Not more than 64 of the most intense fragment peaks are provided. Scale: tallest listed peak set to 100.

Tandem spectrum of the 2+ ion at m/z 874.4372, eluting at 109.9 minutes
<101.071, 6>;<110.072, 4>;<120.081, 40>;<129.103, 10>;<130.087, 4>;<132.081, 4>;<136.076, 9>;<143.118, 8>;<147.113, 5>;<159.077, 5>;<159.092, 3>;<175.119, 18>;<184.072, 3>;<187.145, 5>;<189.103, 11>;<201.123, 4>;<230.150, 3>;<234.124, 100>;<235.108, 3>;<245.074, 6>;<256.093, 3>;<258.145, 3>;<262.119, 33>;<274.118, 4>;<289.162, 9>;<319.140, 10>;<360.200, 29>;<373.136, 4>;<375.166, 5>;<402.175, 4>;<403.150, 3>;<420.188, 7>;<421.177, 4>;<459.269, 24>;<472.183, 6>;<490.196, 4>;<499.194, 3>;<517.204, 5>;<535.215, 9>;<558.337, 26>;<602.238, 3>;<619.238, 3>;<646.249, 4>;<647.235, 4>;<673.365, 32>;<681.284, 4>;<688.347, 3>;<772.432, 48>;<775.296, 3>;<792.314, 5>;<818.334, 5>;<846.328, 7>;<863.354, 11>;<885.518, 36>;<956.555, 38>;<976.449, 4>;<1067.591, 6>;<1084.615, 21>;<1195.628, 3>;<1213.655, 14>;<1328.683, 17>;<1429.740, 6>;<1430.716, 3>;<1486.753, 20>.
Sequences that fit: {"(cam)-GFGTDEQAIVDVVANR": 0.50}
Precursor neutral mass: 1746.860 Da
Assignments: y1 175.119; y2 289.162; y3 360.200; y4 459.269; y5 558.337; y6 673.365; y7 772.432; y8 885.518; y9 956.555; y10 1084.615; y11 1213.655; y12 1328.683; y13 1429.740; y14 1486.753; b2 262.119; b3 319.140; b4 420.188; b5 535.215; b7 792.314; b8 863.354; y10-NH3 1067.591; b4-H2O 402.175; b5-H2O 517.204; b6-H2O 646.249; b7-NH3 775.296; b8-NH3 846.328; a2 234.124; internal GT 159.077; internal DEQ 373.136; internal GTDE 403.150; immonium Q 101.071; immonium F 120.081

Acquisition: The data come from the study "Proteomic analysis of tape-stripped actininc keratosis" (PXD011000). Sample: Homo sapiens. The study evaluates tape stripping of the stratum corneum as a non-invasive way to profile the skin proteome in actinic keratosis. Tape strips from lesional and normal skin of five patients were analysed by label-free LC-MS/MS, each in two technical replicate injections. Recorded for this sample: material: skin stratum corneum (tape strip); clinical group: actinic keratosis lesion. Protein digestion was performed with trypsin. Data were collected with HCD fragmentation on Q Exactive.